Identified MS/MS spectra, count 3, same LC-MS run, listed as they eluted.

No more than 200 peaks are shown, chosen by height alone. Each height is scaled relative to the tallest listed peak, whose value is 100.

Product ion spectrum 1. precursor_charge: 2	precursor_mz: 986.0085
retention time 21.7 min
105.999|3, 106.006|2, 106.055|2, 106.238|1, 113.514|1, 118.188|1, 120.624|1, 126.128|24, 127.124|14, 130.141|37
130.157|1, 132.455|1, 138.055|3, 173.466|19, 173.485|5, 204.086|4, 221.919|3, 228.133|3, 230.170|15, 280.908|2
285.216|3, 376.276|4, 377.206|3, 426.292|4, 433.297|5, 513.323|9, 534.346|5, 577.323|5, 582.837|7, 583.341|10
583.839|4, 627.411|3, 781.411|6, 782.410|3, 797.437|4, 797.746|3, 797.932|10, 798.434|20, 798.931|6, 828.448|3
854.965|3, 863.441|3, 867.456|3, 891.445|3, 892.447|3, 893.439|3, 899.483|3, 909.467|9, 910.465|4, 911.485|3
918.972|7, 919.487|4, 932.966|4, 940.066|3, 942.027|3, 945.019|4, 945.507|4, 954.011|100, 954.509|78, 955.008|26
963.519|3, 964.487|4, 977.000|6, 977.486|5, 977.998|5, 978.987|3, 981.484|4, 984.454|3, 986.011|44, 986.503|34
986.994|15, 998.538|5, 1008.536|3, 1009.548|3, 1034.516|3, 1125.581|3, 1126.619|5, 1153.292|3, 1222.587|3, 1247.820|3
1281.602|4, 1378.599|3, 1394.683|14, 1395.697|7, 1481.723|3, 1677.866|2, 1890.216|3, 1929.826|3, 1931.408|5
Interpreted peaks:
y1 376.276
y2 433.297
y3 534.346
y5 781.411
y6 909.467
y7 1008.536
y10 1394.683
y11 1481.723
b1 377.206
b3 577.323
b5 892.447
b2-64 426.292
b3-64 513.323
b5-64 828.448
b6-64 899.483
precursor-64^2+ 954.011
precursor-18^2+ 977.000
precursor-17^2+ 977.486
precursor^2+ 986.011
tag ion 230.170
reporter ion 126.128
reporter ion 127.124
reporter ion 130.141
y5 isotope 782.410
y6 isotope 910.465
precursor-64^2+ isotope 954.509
precursor-64^2+ 2nd isotope 955.008
y7 isotope 1009.548
y10 isotope 1395.697
Putative peptide: [TMT6plex]-M[Oxidation]LSPW[Dioxidation]AVQSC[Carbamidomethyl]TGK[TMT6plex]
Assignment confidence: strong, 85%
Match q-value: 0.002
Taxon: Chlamydomonas reinhardtii

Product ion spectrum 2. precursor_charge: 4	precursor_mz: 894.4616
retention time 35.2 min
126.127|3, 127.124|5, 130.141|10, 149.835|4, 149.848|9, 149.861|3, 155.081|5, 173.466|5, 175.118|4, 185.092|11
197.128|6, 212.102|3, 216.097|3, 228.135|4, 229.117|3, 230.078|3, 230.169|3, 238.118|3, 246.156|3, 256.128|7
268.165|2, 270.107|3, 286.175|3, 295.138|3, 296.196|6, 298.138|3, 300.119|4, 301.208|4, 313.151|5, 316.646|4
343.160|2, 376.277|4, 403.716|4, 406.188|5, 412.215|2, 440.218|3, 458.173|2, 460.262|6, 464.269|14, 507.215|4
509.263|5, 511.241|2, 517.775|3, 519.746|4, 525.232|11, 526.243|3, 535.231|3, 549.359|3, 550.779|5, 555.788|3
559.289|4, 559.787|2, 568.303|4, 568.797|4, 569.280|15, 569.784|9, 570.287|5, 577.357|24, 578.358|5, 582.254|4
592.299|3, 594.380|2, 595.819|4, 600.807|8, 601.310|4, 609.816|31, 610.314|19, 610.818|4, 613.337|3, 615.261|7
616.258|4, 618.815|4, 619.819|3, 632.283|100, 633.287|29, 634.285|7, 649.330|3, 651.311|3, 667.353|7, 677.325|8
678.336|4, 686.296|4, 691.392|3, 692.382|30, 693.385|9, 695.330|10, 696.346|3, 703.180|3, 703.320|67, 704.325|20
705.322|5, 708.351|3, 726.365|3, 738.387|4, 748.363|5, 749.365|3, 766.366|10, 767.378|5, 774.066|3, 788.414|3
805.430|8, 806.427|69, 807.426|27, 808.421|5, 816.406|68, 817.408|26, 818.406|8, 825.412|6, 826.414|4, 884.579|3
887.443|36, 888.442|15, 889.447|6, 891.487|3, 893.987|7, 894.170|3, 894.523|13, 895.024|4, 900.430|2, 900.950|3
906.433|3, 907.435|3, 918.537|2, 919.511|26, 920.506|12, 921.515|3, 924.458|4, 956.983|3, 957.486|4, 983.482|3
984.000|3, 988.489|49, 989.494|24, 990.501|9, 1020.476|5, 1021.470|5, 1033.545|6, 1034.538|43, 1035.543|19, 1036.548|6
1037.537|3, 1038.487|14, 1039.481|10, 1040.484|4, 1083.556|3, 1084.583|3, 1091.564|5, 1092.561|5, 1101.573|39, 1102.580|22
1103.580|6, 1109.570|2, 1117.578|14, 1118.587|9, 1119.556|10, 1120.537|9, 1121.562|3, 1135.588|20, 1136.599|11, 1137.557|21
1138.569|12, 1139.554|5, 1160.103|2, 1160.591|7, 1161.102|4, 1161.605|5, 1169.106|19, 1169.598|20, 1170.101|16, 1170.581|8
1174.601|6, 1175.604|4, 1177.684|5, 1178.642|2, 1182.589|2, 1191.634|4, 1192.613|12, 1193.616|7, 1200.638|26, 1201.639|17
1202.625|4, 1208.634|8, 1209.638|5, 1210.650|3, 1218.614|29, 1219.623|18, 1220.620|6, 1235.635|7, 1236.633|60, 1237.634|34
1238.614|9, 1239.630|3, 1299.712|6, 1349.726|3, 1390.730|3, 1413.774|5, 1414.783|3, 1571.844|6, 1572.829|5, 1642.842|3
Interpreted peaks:
y1 175.118
y2 246.156
y3 406.188
y4 535.231
y5 632.283
y5^2+ 316.646
y6 703.320
y7 816.406
y8 887.443
y9 988.489
y10 1101.573
y11 1200.638
y12 1299.712
y24^2+ 1169.106
b1 301.208
b2 464.269
b3 577.357
b4 692.382
b5 806.427
b6 919.511
b7 1034.538
b8 1135.588
b9 1236.633
y5-17 615.261
y6-17 686.296
y6-18^2+ 343.160
y10-18 1083.556
y24-18^2+ 1160.103
y24-17^2+ 1160.591
b5-18 788.414
b8-18 1117.578
b9-18 1218.614
a3 549.359
a9 1208.634
internal-PG 155.081
internal-TN 216.097
internal-NL 228.135
internal-IN[Deamidated] 229.117
internal-N[Deamidated]N 230.078
internal-TPG-18 238.118
internal-TPG 256.128
internal-LTA-18 268.165
internal-GPD 270.107
internal-LTA 286.175
internal-APE 298.138
internal-PGTG 313.151
internal-APEC[Carbamidomethyl] 458.173
internal-PGTGPD 525.232
tag ion 230.169
reporter ion 126.127
reporter ion 127.124
reporter ion 130.141
b3 isotope 578.358
y5 isotope 633.287
y5 2nd isotope 634.285
b4 isotope 693.385
y6 isotope 704.325
y6 2nd isotope 705.322
b5 isotope 807.426
y7 isotope 817.408
y7 2nd isotope 818.406
y8 isotope 888.442
y8 2nd isotope 889.447
y9 isotope 989.494
y9 2nd isotope 990.501
b7 isotope 1035.543
b7 2nd isotope 1036.548
y10 isotope 1102.580
y10 2nd isotope 1103.580
b8-18 isotope 1118.587
b8 isotope 1136.599
y24-17^2+ isotope 1161.102
y24-17^2+ 2nd isotope 1161.605
y24^2+ isotope 1169.598
y24^2+ 2nd isotope 1170.101
y11 isotope 1201.639
a9 isotope 1209.638
a9 2nd isotope 1210.650
b9-18 isotope 1219.623
b9-18 2nd isotope 1220.620
b9 isotope 1237.634
Putative peptide: [TMT6plex]-AYIN[Deamidated]NLDTTPGTGPDGLAGTNVVLTALAPEC[Carbamidomethyl]AR with an M+2 precursor
Assignment confidence: strong, 90%
Taxon: Chlamydomonas reinhardtii

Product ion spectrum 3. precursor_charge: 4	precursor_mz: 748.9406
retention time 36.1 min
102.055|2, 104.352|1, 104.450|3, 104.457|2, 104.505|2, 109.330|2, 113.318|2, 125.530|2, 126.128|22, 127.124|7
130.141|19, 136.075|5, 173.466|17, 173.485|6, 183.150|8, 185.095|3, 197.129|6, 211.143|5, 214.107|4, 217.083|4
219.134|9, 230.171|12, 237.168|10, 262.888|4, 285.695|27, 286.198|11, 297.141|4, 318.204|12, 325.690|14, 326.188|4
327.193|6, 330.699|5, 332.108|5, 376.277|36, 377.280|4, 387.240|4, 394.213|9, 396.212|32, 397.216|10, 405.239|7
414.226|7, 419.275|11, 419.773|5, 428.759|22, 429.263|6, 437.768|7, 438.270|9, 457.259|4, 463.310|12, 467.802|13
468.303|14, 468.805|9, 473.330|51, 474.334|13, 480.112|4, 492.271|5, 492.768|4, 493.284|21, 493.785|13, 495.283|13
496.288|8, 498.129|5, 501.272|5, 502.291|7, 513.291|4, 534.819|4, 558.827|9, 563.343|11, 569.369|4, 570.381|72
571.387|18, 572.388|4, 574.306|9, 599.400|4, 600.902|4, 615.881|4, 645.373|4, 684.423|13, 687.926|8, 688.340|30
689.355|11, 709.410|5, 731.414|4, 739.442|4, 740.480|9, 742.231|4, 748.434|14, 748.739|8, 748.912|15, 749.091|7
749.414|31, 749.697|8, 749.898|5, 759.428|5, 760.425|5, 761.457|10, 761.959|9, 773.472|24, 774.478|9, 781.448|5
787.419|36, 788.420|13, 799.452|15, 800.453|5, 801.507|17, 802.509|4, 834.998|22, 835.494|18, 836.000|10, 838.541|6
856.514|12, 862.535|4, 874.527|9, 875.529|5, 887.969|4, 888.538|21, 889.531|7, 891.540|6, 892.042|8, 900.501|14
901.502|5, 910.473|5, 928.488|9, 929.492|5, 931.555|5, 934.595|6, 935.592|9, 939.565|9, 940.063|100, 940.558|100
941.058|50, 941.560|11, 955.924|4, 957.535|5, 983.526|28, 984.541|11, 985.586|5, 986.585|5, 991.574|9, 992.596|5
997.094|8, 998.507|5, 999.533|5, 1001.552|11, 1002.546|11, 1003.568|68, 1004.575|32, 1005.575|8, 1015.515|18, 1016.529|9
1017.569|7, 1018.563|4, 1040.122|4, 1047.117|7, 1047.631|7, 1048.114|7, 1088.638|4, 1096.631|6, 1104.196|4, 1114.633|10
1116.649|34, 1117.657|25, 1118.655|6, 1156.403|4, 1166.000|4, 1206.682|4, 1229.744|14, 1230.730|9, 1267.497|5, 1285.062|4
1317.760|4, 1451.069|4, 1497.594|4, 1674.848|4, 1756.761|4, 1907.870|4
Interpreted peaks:
y1 376.277
y2 463.310
y6 888.538
y7 1017.569
y8^2+ 687.926
y9^2+ 761.457
y10^2+ 834.998
y11^2+ 891.540
y12^2+ 940.063
y14^2+ 1047.117
b4 574.306
b5 688.340
b6 787.419
b7 900.501
b8 1001.552
b9 1114.633
y5-18 773.472
y5-18^2+ 387.240
y12-17^2+ 931.555
b9-18 1096.631
a6 759.428
internal-FFK[TMT6plex]E 781.448
imm E 102.055
tag ion 230.171
reporter ion 126.128
reporter ion 127.124
reporter ion 130.141
y1 isotope 377.280
a6 isotope 760.425
y9^2+ isotope 761.959
y5-18 isotope 774.478
b6 isotope 788.420
y10^2+ isotope 835.494
y10^2+ 2nd isotope 836.000
y11^2+ isotope 892.042
b7 isotope 901.502
y12^2+ isotope 940.558
y12^2+ 2nd isotope 941.058
y12^2+ 3rd isotope 941.560
Putative peptide: [TMT6plex]-AGTN[Deamidated]NVLTLPIFFK[TMT6plex]EPTQVSK[TMT6plex]
Assignment confidence: strong, 90%
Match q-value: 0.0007
Taxon: Chlamydomonas reinhardtii

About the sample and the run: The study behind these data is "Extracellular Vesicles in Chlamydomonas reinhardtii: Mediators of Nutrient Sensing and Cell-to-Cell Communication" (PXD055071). The specimen is from Chlamydomonas reinhardtii. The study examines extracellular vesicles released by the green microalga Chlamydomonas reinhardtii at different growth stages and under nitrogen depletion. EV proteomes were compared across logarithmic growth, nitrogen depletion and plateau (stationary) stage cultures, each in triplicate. Conditions of this sample: material: extracellular vesicles from culture medium. Enzyme: trypsin. Mass spectrometer: Orbitrap Fusion. Fragmentation method: HCD.